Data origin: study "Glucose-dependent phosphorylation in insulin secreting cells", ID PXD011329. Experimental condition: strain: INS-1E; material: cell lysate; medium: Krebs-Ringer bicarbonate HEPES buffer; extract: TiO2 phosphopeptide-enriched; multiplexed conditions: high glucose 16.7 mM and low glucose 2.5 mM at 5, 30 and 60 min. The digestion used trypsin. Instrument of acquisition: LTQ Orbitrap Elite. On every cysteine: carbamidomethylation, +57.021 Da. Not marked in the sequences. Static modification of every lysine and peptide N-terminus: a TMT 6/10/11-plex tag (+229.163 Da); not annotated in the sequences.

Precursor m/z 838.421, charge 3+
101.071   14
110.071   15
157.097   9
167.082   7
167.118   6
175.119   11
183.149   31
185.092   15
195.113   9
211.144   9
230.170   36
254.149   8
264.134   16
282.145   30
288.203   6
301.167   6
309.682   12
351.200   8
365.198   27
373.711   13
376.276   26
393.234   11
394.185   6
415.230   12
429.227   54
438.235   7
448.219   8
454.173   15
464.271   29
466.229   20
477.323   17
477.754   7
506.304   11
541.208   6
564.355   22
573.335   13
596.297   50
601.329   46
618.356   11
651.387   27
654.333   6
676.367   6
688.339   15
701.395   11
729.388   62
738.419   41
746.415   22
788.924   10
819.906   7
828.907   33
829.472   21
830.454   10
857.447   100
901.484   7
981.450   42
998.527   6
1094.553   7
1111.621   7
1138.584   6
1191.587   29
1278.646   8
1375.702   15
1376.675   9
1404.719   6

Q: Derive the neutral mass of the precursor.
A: From (m/z − 1.00728) × 3 we get 2512.241 Da.

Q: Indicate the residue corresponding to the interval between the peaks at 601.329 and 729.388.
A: Gap 128.059: glutamine (Q), residue mass 128.059.

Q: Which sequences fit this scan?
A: YAHQQPPSPSPIY[Phospho]SSSTK (confidence 95%)

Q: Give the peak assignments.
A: 376.28 -> y1+ | 477.32 -> y2+ | 564.36 -> y3+ | 651.39 -> y4+ | 738.42 -> y5+ | 981.45 -> y6+ | 1191.59 -> y8+ | 596.30 -> y8++ | 688.34 -> y10++ | 828.91 -> y13++ | 393.23 -> b1+ | 464.27 -> b2+ | 601.33 -> b3+ | 301.17 -> b3++ | 729.39 -> b4+ | 365.20 -> b4++ | 857.45 -> b5+ | 429.23 -> b5++ | 477.75 -> b6++ | 1138.58 -> b8+ | 819.91 -> y13-H2O++ | 573.34 -> a3+ | 701.40 -> a4+ | 157.10 -> int(PS-CO) | 167.08 -> int(PS-H2O) | 167.12 -> int(PP-CO) | 183.15 -> int(PI-CO) | 185.09 -> int(PS) | 195.11 -> int(PP) | 211.14 -> int(PI) | 264.13 -> int(PPS-H2O) | 282.15 -> int(PPS) | 394.19 -> int(HQQ) | 454.17 -> int(PIY[Phospho]) | 466.23 -> int(PPSPS) | 541.21 -> int(SPIY[Phospho]) | 101.07 -> immonium Q | 110.07 -> immonium H | 230.17 -> intact tag

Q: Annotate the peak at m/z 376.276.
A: The peak at m/z 376.276 is the ion y1+, which here means the last residue (K), charge 1+.

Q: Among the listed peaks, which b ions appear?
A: b1, b2, b3, b4, b5, b6 and b8.

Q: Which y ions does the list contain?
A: y1, y2, y3, y4, y5, y6, y8, y10 and y13.

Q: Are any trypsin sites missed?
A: No missed cleavages.